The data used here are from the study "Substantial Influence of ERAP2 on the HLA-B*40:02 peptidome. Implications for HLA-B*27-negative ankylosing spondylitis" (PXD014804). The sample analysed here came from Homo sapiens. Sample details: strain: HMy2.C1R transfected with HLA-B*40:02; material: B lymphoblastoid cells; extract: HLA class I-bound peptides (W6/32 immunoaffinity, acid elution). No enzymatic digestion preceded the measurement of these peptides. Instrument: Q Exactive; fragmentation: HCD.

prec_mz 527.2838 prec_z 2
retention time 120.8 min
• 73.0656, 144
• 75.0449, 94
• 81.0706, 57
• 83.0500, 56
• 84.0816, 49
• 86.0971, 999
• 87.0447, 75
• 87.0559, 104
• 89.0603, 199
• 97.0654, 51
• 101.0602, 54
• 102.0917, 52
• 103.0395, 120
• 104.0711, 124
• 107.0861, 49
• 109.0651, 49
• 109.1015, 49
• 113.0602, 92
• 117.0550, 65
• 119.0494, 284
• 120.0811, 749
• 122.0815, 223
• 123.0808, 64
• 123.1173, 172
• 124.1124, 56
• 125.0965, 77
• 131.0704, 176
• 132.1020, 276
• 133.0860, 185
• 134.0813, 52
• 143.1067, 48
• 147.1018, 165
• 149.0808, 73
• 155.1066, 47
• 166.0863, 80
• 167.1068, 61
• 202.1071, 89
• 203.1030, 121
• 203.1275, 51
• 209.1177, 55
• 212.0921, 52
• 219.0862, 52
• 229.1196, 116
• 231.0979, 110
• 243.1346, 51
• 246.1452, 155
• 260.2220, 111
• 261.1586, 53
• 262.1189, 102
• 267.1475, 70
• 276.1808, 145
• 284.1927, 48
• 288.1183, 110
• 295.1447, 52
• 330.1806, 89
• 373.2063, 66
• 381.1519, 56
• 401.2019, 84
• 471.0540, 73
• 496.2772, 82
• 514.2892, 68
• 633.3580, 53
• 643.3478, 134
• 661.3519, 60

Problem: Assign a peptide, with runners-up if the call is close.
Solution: TEGILFFNL (99%)

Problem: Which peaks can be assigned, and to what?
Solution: 86.0971 Imm-L/I; 120.0811 Imm-F; 132.1020 y_1; 246.1452 y_2; 643.3478 b_6-H2O; 203.1030 a_2; 229.1196 y_2-NH3; 231.0979 b_2; 288.1183 b_3; 87.0559 Imm-N; 262.1189 FN internal; 401.2019 b_4; 496.2772 b_5-H2O; 267.1475 FF-CO internal; 514.2892 b_5; 373.2063 a_4; 661.3519 b_6; 633.3580 a_6; 261.1586 LF internal; 295.1447 FF internal